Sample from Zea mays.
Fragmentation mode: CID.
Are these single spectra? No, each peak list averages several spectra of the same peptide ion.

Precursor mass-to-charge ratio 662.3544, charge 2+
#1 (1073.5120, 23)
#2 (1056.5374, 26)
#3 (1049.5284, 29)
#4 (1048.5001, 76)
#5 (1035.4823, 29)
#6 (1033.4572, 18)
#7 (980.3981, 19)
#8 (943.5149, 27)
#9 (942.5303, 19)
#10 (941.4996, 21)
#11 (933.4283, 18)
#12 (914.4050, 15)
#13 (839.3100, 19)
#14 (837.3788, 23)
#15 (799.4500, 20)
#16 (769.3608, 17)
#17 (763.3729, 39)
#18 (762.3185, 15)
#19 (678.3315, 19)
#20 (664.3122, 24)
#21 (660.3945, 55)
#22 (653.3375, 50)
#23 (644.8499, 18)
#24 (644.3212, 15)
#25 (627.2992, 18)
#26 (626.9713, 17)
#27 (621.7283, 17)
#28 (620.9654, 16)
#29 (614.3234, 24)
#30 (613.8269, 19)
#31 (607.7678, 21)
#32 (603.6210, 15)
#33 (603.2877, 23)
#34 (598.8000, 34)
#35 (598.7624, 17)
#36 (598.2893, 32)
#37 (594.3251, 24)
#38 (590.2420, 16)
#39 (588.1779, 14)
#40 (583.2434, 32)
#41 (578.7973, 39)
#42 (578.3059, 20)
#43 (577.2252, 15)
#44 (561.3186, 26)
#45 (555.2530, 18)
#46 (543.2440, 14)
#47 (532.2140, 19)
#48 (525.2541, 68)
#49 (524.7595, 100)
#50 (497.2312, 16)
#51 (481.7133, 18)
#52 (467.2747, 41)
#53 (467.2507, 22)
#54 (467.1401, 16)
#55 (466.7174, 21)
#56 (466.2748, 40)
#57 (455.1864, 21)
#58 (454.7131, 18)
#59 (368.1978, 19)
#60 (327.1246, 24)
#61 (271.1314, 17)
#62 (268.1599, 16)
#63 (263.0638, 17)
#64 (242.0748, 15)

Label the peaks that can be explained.
561.32 y5; 660.39 y6; 941.50 y9; 1056.54 y10; 578.31 y11^2; 613.83 y12^2; 268.16 b3; 664.31 b7; 763.37 b8; 653.34 precursor-H2O^2; 614.32 y12^2 isotope

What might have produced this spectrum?
1. PAVDGSHVSSIVR, confident, 99%

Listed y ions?
y5, y6, y9, y10, y11 and y12.

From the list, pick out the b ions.
b3, b7 and b8.